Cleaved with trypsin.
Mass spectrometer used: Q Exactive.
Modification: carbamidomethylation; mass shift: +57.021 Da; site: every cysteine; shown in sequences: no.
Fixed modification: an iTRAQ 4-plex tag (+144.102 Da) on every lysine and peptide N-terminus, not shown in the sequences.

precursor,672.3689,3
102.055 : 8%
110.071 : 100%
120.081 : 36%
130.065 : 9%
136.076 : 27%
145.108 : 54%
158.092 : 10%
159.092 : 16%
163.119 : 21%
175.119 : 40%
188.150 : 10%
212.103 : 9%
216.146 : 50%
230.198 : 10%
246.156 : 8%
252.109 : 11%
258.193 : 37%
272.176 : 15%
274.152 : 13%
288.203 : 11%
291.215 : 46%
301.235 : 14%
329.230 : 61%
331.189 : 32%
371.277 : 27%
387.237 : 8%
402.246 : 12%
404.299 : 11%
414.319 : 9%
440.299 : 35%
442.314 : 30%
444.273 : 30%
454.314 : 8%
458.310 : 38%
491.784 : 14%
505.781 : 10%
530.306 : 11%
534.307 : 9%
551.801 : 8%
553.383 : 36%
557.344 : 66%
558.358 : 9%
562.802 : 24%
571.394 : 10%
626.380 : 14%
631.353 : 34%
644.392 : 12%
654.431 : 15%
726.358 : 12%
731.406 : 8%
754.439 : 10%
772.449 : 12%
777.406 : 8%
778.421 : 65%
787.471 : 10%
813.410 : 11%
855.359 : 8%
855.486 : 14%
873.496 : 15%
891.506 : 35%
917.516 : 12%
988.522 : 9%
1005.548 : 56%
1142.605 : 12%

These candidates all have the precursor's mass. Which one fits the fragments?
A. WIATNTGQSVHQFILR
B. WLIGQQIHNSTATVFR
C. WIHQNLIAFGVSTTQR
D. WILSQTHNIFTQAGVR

D, i.e. WILSQTHNIFTQAGVR. The b and y ion matches total 4 for A, 3 for B, 3 for C and 15 for D.

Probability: 99%
Annotated peaks:
110.07  Imm-H
120.08  Imm-F
145.11  intact tag
158.09  y1-NH3
159.09  Imm-W
175.12  y1
252.11  int(HN)
331.19  b1
402.25  y4
444.27  b2
505.78  b7 2+
530.31  y5
562.80  b8 2+
626.38  b4-H2O
631.35  y6
644.39  b4
754.44  b5-H2O
772.45  b5
777.41  y14-H2O 2+
778.42  y7
855.49  b6-H2O
873.50  b6
891.51  y8
988.52  y9-NH3
1005.55  y9
1142.61  y10